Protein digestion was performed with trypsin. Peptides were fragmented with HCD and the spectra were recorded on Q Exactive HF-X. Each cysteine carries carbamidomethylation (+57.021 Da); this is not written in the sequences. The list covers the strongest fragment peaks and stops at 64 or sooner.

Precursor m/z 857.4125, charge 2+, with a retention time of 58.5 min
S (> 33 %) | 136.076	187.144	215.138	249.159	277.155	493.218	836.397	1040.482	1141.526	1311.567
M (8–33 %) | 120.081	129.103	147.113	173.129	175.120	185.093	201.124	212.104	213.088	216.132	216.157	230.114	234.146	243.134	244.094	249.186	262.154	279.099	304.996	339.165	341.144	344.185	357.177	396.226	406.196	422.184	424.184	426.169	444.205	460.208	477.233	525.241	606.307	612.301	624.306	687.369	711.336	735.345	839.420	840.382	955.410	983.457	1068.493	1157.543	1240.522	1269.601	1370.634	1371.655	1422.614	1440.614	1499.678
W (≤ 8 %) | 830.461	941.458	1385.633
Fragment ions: imm F 120.08, y1 175.12, a2 187.14, b2 215.14, y2 262.15, b3 344.19, y3 422.18, y4 493.22, y6 735.35, y7 836.40, y8 983.46, y9 1040.48, y10 1141.53, y11 1269.60, y12 1370.63, y13 1499.68
Leading candidate: TLETQTGFTE[+14.0157]VACSR
ID confidence: 0.65
Alternatives: none close
Precursor neutral mass: 1712.810 Da